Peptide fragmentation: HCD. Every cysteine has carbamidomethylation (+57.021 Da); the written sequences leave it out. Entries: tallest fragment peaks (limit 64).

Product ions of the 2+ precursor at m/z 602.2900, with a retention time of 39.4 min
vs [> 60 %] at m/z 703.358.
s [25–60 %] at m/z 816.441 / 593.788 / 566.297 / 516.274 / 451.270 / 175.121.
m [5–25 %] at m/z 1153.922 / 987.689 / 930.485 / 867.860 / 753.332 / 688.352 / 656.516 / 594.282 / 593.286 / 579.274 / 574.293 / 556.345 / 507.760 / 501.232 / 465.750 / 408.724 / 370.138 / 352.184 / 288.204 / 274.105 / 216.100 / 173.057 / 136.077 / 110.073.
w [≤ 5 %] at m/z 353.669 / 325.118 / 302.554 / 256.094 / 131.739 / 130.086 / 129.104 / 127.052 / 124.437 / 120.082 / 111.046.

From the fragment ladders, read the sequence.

Precursor (2+) at m/z 602.2900: neutral mass 1202.565 Da.

y ladder, starting at 19.018 for water plus a proton, read from the C-terminus:
y1 175.121: +156.103 = R
y2 288.204: +113.083 = L/I
y3 451.270: +163.066 = Y
y4 566.297: +115.027 = D
y5 703.358: +137.061 = H
y6 816.441: +113.083 = L/I
y7 930.485: +114.044 = N
Subtract the last y ion from the whole peptide (MH+): 273.09 = an unread stretch

b series, N-terminal residue first, counted from a proton (1.007):
b2 173.057: +172.050 = a gap (could be D + G, in either order)
b3 274.105: +101.048 = T
b5 501.232: +227.127 = a gap (could be A + R, or L/I + N, or Q + V, in either order)
b7 753.332: +252.100 = a gap (could be D + H, in either order)
(MH+ - H2O) less the final b ion: 432.23 = an unread stretch

From these steps alone: (172.050 Da)TNLHDYLR. L stands for leucine or isoleucine, which have the same mass.

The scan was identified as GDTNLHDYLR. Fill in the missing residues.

GD weighs 172.048, for the gap of 172.050.
The peptide's calculated mass is 1202.568 Da.

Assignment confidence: 0.90
Ion assignments:
| m/z | ion |
|---|---|
| 110.073 | imm(H) |
| 136.077 | imm(Y) |
| 173.057 | b2 |
| 175.121 | y1 |
| 216.100 | internal TN |
| 256.094 | b3-H2O |
| 274.105 | b3 |
| 288.204 | y2 |
| 352.184 | y5(2+) |
| 370.138 | b4-H2O |
| 408.724 | y6(2+) |
| 451.270 | y3 |
| 465.750 | y7(2+) |
| 501.232 | b5 |
| 507.760 | y8-NH3(2+) |
| 516.274 | y8(2+) |
| 566.297 | y4 |
| 593.286 | precursor-H2O(2+) |
| 593.788 | precursor-NH3(2+) |
| 703.358 | y5 |
| 753.332 | b7 |
| 816.441 | y6 |
| 930.485 | y7 |